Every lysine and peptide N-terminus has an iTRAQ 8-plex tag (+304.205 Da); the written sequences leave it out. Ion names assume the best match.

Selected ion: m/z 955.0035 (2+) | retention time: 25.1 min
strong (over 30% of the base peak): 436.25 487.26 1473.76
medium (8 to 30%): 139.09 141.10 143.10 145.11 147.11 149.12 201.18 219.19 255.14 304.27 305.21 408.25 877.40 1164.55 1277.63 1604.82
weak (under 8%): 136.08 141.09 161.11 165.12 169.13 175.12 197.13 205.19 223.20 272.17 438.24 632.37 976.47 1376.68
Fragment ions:
- y1+, 175.12
- y2+, 272.17
- y4+, 487.26
- y8+, 877.40
- y9+, 976.47
- y11+, 1164.55
- y12+, 1277.63
- y13+, 1376.68
- y14+, 1473.76
- b1+, 436.25
- b3+, 632.37
- y2-NH3+, 255.14
- a1+, 408.25
- internal PV-CO, 169.13
- internal PV, 197.13
- whole tag, 305.21
Best hit: MPVLSTVSSTDSQPR
Assignment confidence: 0.99
Other possibilities: nothing close
Modifications: only the fixed ones | Error: -0.3 ppm | Matched intensity: 65%

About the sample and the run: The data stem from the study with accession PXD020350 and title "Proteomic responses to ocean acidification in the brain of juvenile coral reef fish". In terms of species, the sample is from Acanthochromis polyacanthus. Digestion protease: trypsin. The mass spectrometer was Q Exactive HF.